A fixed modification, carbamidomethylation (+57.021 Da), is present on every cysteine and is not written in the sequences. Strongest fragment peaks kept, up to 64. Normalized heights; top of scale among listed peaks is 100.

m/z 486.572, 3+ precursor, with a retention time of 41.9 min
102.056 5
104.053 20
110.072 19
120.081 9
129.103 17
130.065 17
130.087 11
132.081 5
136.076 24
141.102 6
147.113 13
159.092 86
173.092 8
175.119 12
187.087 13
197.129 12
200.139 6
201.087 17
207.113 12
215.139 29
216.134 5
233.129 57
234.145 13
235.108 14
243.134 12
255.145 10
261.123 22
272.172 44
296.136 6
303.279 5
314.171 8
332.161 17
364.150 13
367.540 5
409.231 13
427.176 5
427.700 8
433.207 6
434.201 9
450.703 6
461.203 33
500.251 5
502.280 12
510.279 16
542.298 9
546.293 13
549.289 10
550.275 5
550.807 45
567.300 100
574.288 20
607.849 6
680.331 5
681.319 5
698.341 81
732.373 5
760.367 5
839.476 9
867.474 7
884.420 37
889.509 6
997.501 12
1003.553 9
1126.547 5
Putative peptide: PYAELWMGTHPR
Match confidence: 99%
Elemental formula: C67H96N18O17S | Calculated mass: 1456.6922 Da | Share of listed intensity explained: 77% | Protein match: Mannose-6-phosphate isomerase (MPI, P34949) | Taxon: Homo sapiens | Observed mass: 1456.694 Da | Stretches of unproven order: P1-Y2
Annotation:
102.056 5 imm. E
104.053 20 imm. M
110.072 19 imm. H
120.081 9 ?
129.103 17 ?
130.065 17 ?
130.087 11 ?
132.081 5 ?
136.076 24 imm. Y
141.102 6 ?
147.113 13 ?
159.092 86 imm. W
173.092 8 int. AE-CO
175.119 12 y1
187.087 13 ?
197.129 12 ?
200.139 6 ?
201.087 17 int. AE
207.113 12 int. YA-CO
215.139 29 int. EL-CO
216.134 5 ?
233.129 57 a2
234.145 13 ?
235.108 14 int. YA
243.134 12 int. EL
255.145 10 y2-NH3
261.123 22 b2
272.172 44 y2
296.136 6 int. GTH
303.279 5 ?
314.171 8 int. AEL
332.161 17 b3
364.150 13 int. YAE
367.540 5 ?
409.231 13 y3
427.176 5 int. MGTH
427.700 8 ?
433.207 6 a4
434.201 9 y7-NH3 2+
450.703 6 ?
461.203 33 b4
500.251 5 int. AELW
502.280 12 ?
510.279 16 y4
542.298 9 ?
546.293 13 a5
549.289 10 y5-H2O
550.275 5 y5-NH3
550.807 45 ?
567.300 100 y5
574.288 20 b5
607.849 6 ?
680.331 5 y6-H2O
681.319 5 y6-NH3
698.341 81 y6
732.373 5 a6
760.367 5 b6
839.476 9 ?
867.474 7 ?
884.420 37 y7
889.509 6 ?
997.501 12 y8
1003.553 9 ?
1126.547 5 y9

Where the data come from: Species sampled: Homo sapiens. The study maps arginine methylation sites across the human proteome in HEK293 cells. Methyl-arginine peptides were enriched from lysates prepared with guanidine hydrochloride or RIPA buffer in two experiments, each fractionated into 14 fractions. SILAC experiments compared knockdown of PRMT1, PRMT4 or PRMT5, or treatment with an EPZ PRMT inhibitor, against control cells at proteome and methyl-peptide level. Experimental condition: strain: HEK293; material: cells; extract: total proteome; method: SILAC labelling; fraction: 11. The digestion used trypsin. Acquired with HCD fragmentation.